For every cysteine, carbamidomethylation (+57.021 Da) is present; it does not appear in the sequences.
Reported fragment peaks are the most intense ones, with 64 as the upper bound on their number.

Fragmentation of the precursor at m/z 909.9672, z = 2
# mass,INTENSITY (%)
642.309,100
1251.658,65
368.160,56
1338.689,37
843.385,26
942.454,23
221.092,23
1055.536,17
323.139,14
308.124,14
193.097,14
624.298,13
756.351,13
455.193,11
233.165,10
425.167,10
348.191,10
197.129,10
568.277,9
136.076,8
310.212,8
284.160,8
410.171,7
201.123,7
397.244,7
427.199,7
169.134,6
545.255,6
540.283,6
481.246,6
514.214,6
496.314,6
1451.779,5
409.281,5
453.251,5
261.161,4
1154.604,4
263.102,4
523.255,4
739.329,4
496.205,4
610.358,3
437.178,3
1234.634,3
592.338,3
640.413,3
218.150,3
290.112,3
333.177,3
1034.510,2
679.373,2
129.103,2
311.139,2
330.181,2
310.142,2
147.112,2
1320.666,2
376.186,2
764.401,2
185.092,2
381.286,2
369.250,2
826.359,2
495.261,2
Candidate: GYFISPVIVSNPPDDAK (confidence 0.99)
Mods: none | Molecular formula: C84H127N19O26 | Backbone bonds with an ion: 14 of 16 | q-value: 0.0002 | Measured neutral mass: 1817.920 Da
Assigned peaks: 642.309: y6, 1251.658: y12, 368.160: b3, 1338.689: y13, 843.385: y8, 942.454: y9, 221.092: b2, 1055.536: y10, 193.097: a2, 624.298: y6-H2O, 756.351: y7, 233.165: FI-CO internal, 425.167: PPDD internal, 348.191: FIS internal, 197.129: PV internal, 568.277: b5, 136.076: Y immonium, 310.212: PVI internal, 284.160: SPV internal, 201.123: y2-NH3, 397.244: ISPV internal, 169.134: PV-CO internal, 545.255: y5, 540.283: a5, 481.246: b4, 496.314: PVIVS internal, 1451.779: y14, 409.281: PVIV internal, 453.251: a4, 261.161: FI internal, 1154.604: y11, 739.329: y7-NH3, 496.205: PPDDA internal, 610.358: PVIVSN internal, 1234.634: y12-NH3, 218.150: y2, 333.177: y3, 129.103: y1-H2O, 311.139: YF internal, 330.181: FIS-H2O internal, 310.142: PPD internal, 147.112: y1, 764.401: b7, 185.092: SP internal, 826.359: y8-NH3

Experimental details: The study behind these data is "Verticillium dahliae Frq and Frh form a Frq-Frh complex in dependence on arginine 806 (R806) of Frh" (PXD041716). The sample derives from Verticillium dahliae JR2. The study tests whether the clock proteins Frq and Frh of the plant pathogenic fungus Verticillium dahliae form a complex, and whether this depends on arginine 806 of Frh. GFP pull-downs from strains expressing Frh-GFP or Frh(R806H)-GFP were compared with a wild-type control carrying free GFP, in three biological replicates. Conditions of this sample: strain: JR2; material: mycelium; medium: simulated xylem medium; time: 2 days; extract: GFP pull-down eluate. Proteolysis: trypsin. Run on Q Exactive HF. The peak lists were processed by MaxQuant, which moves fragments of known charge to their 1+ m/z.